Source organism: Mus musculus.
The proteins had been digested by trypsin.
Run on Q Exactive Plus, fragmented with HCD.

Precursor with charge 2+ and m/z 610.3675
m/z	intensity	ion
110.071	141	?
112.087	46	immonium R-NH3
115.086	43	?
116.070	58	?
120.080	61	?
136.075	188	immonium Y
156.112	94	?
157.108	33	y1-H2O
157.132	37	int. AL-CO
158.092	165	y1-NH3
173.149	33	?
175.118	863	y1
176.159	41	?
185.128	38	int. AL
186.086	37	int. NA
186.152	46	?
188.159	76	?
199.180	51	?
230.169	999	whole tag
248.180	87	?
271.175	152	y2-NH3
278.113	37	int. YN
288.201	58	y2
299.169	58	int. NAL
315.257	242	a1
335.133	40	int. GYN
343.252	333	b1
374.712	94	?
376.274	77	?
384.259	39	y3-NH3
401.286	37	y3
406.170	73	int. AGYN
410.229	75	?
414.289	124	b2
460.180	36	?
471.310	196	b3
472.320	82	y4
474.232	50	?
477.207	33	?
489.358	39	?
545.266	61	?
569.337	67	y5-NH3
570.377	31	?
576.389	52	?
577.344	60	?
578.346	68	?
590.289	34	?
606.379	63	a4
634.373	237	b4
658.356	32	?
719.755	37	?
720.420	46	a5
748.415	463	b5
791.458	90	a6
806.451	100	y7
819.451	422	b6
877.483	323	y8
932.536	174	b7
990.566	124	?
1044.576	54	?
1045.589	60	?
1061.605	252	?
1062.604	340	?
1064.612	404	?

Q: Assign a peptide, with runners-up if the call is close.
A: [+229.1629]-LAGYNALLR (0.99)

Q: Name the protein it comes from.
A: MBT domain-containing protein 1 (Mbtd1, Q6P5G3), residues 203 to 211.

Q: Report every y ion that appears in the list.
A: y1, y2, y3, y4, y7 and y8.

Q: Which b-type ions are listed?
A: b1, b2, b3, b4, b5, b6 and b7.